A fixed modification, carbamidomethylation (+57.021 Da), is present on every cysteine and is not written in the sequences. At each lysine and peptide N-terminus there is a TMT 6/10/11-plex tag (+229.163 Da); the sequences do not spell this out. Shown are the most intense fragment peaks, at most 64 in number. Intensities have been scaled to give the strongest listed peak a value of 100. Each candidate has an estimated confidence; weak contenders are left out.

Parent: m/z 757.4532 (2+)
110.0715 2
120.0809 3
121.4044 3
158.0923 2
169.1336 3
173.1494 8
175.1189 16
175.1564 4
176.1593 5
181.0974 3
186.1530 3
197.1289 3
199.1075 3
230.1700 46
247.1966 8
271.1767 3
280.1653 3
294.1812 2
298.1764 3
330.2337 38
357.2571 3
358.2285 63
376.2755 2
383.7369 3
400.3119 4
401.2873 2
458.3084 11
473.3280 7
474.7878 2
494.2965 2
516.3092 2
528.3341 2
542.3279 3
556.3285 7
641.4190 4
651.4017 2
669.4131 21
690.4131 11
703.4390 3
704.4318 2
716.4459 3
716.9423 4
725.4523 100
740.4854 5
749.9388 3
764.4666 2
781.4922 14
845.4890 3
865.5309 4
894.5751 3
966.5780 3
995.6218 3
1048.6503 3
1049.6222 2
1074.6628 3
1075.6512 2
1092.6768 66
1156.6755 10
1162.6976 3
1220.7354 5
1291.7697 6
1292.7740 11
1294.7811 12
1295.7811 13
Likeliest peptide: QPTLPVTM(ox)LIR
Confidence: 99%
PTMs: oxidation on M8; Formula: C65[13C]4H121N16[15N]O18S; Monoisotopic mass: 1512.8901 Da; Measured neutral mass: 1512.892 Da; Order not shown by the fragments: P2-T3, P5-V6
Fragment matches: {"y1": 175.1189, "y3": 401.2873, "y7": 845.4890, "y10": 1156.6755, "b1": 358.2285, "b3": 556.3285, "b4": 669.4131, "b6": 865.5309, "b7": 966.5780, "y1-NH3": 158.0923, "y2-NH3": 271.1767, "y7-CH4SO": 781.4922, "y8-CH4SO": 894.5751, "y9-CH4SO": 995.6218, "y10-CH4SO": 1092.6768, "b4-H2O": 651.4017, "b8-CH4SO": 1049.6222, "b9-CH4SO": 1162.6976, "a1": 330.2337, "a3": 528.3341, "a4": 641.4190, "precursor-CH4SO++": 725.4523, "int PVT-H2O": 280.1653, "int PVT": 298.1764, "intact tag": 230.1700}

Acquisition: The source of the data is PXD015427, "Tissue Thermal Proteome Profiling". The sample was prepared from Rattus norvegicus. The protease here was trypsin. Peptides were fragmented with HCD and the spectra were recorded on Q Exactive.